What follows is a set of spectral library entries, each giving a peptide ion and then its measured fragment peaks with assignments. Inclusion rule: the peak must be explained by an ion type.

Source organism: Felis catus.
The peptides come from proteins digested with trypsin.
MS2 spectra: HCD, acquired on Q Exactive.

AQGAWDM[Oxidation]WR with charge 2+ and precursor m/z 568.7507
1048.427 [103] y8-NH3
937.398 [999] y7
880.377 [144] y6
873.400 [564] y7-CH4SO
809.339 [313] y5
745.336 [190] y5-CH4SO
623.260 [234] y4
559.263 [101] y4-CH4SO
524.227 [146] y8-H2O(2+)
508.233 [190] y3
361.198 [97] y2
257.125 [370] b3
240.097 [153] b3-NH3
200.103 [755] b2
183.076 [763] b2-NH3
175.119 [884] y1
159.091 [267] immonium W
129.066 [110] internal GA
101.071 [337] immonium Q
Chance of being right: 99%

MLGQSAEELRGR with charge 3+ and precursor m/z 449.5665
900.458 [48] y8-NH3
742.381 [14] y6-NH3
608.326 [400] y11(2+)
599.814 [23] y11-NH3(2+)
551.783 [999] y10(2+)
543.265 [62] y10-NH3(2+)
542.776 [23] y10-H2O(2+)
523.273 [75] y9(2+)
514.765 [26] y9-NH3(2+)
501.326 [24] y4
459.244 [147] y8(2+)
415.728 [35] y7(2+)
315.688 [33] y5(2+)
273.120 [12] internal GQS
255.109 [13] internal GQS-H2O
251.166 [31] y4(2+)
245.132 [78] b2
232.141 [34] y2
217.137 [596] a2
186.087 [57] internal GQ
175.119 [23] y1
104.053 [214] immonium M
101.071 [13] immonium Q
Chance of being right: 99%

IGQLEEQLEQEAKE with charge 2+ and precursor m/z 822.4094
1345.655 [232] y11
1232.561 [355] y10
1103.521 [307] y9
974.482 [157] y8
957.452 [121] y8-NH3
846.423 [189] y7
798.403 [77] b7
733.334 [285] y6
728.353 [91] y12-H2O(2+)
604.294 [204] y5
587.270 [104] y5-NH3
500.238 [92] internal QLEE
476.236 [150] y4
428.214 [103] internal GQLE
412.255 [99] b4
387.149 [75] internal EEQ
384.259 [122] a4
371.192 [91] internal QLE
347.192 [238] y3
329.145 [74] internal QEA
299.171 [999] b3
276.155 [332] y2
271.176 [108] a3
258.109 [130] internal EQ
243.133 [175] internal LE
242.150 [72] internal QL
240.097 [95] internal EQ-H2O
214.155 [96] internal QL-CO
200.138 [165] internal AK
186.087 [255] internal GQ
171.113 [156] b2
101.071 [480] immonium Q
Chance of being right: 99%

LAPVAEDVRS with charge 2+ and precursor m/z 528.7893
872.448 [269] y8
775.393 [255] y7
676.326 [999] y6
605.289 [138] y5
512.236 [86] internal PVAED
476.245 [74] y4
436.727 [611] y8(2+)
361.219 [545] y3
268.166 [107] internal APV
197.129 [403] internal PV
185.128 [112] b2
169.134 [991] internal PV-CO
157.134 [215] a2
102.055 [26] immonium E
Chance of being right: 99%